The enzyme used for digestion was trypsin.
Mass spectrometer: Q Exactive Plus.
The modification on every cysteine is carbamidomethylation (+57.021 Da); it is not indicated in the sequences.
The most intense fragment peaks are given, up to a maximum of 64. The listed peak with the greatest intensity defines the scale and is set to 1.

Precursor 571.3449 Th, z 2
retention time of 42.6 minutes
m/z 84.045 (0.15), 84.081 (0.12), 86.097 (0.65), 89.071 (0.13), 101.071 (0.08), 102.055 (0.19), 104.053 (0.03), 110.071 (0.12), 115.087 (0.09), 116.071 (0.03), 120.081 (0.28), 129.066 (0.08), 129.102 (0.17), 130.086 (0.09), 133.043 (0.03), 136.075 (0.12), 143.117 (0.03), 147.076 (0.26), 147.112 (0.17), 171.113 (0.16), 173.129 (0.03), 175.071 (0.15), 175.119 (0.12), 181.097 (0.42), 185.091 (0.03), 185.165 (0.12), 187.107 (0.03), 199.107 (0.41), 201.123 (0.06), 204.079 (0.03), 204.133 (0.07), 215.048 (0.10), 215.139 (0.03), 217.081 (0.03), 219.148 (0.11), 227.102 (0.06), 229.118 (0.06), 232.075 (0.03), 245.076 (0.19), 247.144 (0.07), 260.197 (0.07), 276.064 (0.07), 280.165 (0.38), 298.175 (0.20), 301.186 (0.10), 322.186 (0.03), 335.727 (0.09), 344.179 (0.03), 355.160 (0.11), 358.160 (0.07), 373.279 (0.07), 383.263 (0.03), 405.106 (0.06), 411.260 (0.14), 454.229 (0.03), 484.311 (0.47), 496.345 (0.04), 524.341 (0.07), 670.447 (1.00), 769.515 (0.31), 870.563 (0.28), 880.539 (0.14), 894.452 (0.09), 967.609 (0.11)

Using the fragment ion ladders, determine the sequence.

A neutral mass of 1140.675 Da follows from the precursor at m/z 571.3449 with charge 2+.

Reading from the C-terminal end, the y series starts at water plus a proton (19.018):
y1 147.112: +128.094 = K
y2 260.197: +113.085 = L/I
y3 373.279: +113.082 = L/I
y? 670.447: +297.168 = a gap that this step does not resolve
y? 769.515: +99.068 = V
y? 870.563: +101.048 = T
y? 967.609: +97.046 = P
Taking the last y ion from MH+ leaves 174.07 = a gap consistent with S + S

From these steps alone: (174.07 Da)PTV(297.168 Da)LLK. Any L could be I.

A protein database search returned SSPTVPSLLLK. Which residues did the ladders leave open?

The gap of 174.07 is SS, calculated 174.064.
The gap of 297.168 is PSL, calculated 297.169.
Calculated mass 1140.675 Da; observed 1140.675 Da.

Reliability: firm
Assignments:
84.081,imm K-NH3
86.097,imm L/I
129.102,y1-H2O+
130.086,y1-NH3+
147.076,a2+
147.112,y1+
171.113,PT-CO internal
173.129,TV-CO internal
175.071,b2+
181.097,PT-H2O internal
185.091,SP internal
199.107,PT internal
201.123,TV internal
260.197,y2+
280.165,PTV-H2O internal
298.175,PTV internal
335.727,y6++
355.160,b4-H2O+
373.279,y3+
411.260,PSLL internal
454.229,b5-H2O+
484.311,y9++
524.341,PSLLL internal
670.447,y6+
769.515,y7+
870.563,y8+
967.609,y9+